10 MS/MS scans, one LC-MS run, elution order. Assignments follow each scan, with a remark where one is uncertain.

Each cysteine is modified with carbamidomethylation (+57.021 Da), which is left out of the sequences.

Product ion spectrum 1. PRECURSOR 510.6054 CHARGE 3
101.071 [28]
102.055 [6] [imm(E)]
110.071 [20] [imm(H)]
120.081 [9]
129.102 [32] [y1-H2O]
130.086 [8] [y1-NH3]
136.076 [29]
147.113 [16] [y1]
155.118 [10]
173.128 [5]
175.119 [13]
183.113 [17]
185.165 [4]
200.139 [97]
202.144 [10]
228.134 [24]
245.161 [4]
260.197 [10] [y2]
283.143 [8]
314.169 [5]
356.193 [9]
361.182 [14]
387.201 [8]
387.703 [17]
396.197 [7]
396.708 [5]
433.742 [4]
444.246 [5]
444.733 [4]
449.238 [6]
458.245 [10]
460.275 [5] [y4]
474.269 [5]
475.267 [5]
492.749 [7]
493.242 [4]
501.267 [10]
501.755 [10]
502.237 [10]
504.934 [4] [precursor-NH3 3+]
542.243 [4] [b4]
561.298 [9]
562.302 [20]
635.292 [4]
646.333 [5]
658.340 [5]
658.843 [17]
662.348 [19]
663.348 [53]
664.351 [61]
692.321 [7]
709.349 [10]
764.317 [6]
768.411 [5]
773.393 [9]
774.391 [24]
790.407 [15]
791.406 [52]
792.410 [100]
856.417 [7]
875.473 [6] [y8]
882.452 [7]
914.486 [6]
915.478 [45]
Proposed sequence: M[+15.9949]KEHLSNTLAEIK
Confidence in the match: 0.90
Explained intensity: 11%
Looks chimeric with: NLQTSLGER, 2+, precursor 509.27. Ions: y1 = 175.12; b2 = 228.13; b3 = 356.19; y3 = 361.18; y4 = 474.27; y5 = 561.30; y6 = 662.35; y7 = 790.41

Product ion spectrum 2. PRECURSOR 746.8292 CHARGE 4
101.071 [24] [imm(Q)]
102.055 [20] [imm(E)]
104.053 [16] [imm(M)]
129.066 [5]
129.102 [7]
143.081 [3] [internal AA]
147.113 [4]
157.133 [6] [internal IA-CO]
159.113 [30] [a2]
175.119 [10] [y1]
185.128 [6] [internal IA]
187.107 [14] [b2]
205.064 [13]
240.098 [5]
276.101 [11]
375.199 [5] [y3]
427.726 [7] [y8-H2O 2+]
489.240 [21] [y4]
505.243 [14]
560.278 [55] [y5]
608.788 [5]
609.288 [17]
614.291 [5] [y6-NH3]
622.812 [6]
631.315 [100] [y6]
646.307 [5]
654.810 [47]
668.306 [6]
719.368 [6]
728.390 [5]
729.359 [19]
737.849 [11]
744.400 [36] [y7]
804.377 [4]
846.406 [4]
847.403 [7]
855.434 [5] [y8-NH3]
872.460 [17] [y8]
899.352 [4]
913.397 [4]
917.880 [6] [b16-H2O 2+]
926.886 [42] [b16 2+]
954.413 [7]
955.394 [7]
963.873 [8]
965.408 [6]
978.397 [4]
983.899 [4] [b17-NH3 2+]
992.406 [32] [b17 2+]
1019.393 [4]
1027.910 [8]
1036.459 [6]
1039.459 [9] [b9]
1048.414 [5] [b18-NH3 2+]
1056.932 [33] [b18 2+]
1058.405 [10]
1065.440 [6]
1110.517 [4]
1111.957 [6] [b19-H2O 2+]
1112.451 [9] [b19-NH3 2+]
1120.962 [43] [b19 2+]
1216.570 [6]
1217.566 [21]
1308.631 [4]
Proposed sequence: SVSETKYEDLCDHSSNMEQIAANAER
Confidence in the match: 0.90
Explained intensity: 65%

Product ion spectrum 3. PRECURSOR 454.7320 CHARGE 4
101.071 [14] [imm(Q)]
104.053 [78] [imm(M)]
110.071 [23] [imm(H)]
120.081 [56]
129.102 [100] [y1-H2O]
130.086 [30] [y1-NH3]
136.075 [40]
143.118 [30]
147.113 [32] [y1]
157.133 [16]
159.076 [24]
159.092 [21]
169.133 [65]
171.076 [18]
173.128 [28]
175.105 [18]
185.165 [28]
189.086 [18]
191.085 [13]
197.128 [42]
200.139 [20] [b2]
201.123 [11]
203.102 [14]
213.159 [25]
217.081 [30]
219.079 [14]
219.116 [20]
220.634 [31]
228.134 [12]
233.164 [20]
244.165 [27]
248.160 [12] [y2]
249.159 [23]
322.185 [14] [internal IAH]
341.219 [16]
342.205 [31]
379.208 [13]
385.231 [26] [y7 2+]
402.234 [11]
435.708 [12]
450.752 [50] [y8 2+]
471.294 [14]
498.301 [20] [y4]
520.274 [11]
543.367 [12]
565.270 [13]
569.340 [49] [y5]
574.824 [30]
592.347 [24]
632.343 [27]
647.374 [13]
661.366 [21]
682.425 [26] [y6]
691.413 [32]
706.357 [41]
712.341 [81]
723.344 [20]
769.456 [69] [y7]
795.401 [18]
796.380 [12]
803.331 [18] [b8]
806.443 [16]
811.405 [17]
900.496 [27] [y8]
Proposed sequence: AKQGMDDGIMSIAHLTK
Confidence in the match: 0.99
Explained intensity: 35%

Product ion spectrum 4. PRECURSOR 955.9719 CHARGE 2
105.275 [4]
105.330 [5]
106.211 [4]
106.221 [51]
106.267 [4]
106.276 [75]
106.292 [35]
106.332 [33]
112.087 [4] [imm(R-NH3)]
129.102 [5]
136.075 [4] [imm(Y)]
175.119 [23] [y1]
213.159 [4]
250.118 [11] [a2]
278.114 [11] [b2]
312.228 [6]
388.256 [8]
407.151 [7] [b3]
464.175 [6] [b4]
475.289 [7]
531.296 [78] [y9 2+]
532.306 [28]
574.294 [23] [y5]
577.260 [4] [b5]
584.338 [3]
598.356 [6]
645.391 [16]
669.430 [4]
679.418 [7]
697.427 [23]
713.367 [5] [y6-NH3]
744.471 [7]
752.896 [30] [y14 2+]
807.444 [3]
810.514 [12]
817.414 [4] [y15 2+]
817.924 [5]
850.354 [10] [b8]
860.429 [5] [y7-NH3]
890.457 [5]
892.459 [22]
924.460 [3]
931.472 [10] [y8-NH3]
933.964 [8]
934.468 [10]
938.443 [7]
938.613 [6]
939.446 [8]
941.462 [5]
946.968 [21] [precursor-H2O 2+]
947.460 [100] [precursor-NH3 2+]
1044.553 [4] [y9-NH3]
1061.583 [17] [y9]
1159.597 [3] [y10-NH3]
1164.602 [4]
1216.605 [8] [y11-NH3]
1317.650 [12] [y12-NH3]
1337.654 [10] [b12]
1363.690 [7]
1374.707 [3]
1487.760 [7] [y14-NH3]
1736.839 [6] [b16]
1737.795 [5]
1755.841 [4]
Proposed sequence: NYEGLTGDIAFRPSSQR
Confidence in the match: 0.90
Explained intensity: 48%

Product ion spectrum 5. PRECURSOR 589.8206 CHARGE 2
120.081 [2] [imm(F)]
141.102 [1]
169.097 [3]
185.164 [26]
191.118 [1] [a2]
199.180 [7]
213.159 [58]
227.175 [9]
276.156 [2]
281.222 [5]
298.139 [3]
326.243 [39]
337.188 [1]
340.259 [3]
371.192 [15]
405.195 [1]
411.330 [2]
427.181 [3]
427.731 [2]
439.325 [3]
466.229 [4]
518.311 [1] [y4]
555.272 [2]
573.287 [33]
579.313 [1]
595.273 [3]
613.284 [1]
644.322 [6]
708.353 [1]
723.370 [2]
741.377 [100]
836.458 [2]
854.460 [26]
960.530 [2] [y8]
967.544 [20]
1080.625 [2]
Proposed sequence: AFTNNIMIVR
Confidence in the match: 0.60
Other contenders: something unlisted [0.40]
Looks chimeric with: VLILPAPAEEK, 2+, precursor 590.35. Ions: b2 = 213.16; y2 = 276.16; b3 = 326.24; y3 = 405.20; b4 = 439.33; y5 = 573.29; y6 = 644.32; y7 = 741.38; y8 = 854.46; y9 = 967.54; y10 = 1080.63

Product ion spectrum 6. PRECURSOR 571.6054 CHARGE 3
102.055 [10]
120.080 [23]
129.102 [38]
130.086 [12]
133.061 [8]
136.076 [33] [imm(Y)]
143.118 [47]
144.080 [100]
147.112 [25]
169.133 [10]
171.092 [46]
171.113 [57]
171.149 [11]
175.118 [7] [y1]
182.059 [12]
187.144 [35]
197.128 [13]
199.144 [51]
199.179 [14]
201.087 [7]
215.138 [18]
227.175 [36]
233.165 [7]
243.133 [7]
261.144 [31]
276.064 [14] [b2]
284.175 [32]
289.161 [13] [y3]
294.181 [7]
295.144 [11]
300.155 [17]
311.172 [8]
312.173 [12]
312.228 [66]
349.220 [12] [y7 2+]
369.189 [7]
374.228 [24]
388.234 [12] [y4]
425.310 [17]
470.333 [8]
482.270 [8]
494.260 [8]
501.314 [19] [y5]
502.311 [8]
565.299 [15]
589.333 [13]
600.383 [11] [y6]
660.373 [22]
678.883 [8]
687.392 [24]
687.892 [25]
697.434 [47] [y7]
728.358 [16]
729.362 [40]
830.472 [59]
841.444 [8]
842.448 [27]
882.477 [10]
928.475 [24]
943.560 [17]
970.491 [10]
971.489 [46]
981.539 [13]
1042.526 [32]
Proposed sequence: DCYYGTANAPVIVGGR
Confidence in the match: 0.90
Explained intensity: 12%
Looks chimeric with: VAELYAAFEK, 2+, precursor 570.80. Ions: y1 = 147.11; b2 = 171.11; b3 = 300.16; y4 = 494.26; y5 = 565.30; y6 = 728.36; y7 = 841.44; y8 = 970.49

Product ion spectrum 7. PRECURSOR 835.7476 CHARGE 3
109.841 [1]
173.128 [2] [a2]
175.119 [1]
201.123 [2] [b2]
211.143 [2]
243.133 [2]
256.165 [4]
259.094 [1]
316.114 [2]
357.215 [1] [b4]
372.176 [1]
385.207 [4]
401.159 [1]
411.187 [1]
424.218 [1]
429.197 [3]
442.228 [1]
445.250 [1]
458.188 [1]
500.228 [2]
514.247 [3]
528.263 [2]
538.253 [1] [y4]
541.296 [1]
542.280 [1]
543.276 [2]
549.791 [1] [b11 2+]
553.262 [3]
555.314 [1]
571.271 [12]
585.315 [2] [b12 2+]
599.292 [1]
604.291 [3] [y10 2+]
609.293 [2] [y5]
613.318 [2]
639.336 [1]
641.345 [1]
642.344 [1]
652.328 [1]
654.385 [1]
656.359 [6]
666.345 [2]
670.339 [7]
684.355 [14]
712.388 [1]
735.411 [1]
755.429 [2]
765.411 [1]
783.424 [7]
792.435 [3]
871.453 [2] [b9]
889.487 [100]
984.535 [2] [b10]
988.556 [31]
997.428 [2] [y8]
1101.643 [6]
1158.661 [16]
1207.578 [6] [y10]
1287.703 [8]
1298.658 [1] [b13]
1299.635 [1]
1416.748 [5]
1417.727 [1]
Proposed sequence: SLVGKAEDAINAEPLCEVAYNNK
Confidence in the match: 0.90
Explained intensity: 9%

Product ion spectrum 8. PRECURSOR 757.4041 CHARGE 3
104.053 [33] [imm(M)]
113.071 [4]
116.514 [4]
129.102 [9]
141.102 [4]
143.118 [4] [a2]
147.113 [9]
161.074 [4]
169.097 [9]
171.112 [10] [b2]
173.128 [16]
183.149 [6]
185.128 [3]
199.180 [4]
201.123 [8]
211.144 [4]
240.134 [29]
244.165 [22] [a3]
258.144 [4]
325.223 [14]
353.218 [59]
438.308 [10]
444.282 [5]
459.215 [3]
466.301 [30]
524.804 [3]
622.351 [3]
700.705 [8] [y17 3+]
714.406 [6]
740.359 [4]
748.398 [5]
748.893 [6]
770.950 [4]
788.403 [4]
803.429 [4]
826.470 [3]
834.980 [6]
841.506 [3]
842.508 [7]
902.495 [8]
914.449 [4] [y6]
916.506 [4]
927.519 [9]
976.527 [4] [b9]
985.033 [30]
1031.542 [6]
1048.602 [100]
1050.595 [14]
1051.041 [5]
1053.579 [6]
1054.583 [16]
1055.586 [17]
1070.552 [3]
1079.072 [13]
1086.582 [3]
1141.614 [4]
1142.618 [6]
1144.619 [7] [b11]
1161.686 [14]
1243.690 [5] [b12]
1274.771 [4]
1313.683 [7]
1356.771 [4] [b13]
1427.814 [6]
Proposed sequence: GITFEALLMAPVIKYWMMR
Confidence in the match: 0.50
Other contenders: something unlisted [0.50]

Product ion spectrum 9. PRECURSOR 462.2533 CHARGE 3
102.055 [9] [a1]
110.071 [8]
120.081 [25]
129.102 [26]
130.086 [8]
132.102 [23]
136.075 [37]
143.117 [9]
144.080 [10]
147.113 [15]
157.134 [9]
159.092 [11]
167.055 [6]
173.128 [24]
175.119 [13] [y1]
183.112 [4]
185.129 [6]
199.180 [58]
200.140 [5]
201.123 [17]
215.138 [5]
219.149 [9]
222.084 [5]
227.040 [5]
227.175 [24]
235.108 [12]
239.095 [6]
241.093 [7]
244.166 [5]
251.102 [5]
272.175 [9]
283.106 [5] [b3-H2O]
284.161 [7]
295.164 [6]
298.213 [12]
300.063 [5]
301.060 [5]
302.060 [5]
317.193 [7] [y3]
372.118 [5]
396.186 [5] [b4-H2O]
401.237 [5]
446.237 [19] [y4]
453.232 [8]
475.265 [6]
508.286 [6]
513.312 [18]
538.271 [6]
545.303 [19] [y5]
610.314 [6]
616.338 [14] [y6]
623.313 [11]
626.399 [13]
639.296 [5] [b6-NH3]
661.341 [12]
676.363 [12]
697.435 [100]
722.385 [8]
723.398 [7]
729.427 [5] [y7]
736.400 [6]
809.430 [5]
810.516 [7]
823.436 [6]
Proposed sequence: EGNLLELAVEAAR
Confidence in the match: 0.90
Explained intensity: 13%
Looks chimeric with: IIAILQPR, 2+, precursor 462.31. Ions: b2 = 227.18; b3 = 298.21; y4 = 513.31; y5 = 626.40; y6 = 697.44; y7 = 810.52

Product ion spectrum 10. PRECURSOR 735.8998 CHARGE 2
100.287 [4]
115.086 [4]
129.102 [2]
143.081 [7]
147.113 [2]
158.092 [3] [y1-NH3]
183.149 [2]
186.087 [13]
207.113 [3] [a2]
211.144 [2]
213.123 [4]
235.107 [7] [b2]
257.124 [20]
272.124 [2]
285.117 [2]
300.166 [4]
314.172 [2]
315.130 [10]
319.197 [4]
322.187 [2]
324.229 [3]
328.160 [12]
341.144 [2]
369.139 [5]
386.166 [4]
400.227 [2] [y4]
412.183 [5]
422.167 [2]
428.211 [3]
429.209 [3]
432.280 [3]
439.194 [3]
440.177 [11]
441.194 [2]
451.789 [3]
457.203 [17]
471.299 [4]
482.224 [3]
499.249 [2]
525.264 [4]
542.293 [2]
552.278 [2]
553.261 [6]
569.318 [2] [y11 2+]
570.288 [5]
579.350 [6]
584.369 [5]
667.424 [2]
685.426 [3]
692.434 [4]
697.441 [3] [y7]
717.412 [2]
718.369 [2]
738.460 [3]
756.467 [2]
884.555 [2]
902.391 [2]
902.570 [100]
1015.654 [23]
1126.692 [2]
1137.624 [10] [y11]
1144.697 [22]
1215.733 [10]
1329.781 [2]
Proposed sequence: SFVPDDILALAPGR
Confidence in the match: 0.90
Explained intensity: 7%
Looks chimeric with: AANAEIPIIFLTAK, 2+, precursor 736.43. Ions: b2 = 143.08; y1 = 147.11; b3 = 257.12; y3 = 319.20; b4 = 328.16; y4 = 432.28; b5 = 457.20; b6 = 570.29; y5 = 579.35; y6 = 692.43; y8 = 902.57; y9 = 1015.65; y10 = 1144.70; y11 = 1215.73; y12 = 1329.78

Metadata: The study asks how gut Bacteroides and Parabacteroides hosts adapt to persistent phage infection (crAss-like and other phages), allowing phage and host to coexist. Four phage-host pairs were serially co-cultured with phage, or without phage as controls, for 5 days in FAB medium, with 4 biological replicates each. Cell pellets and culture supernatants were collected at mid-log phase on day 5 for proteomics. The enzyme used for digestion was trypsin. Measured on Orbitrap Exploris 480 (HCD).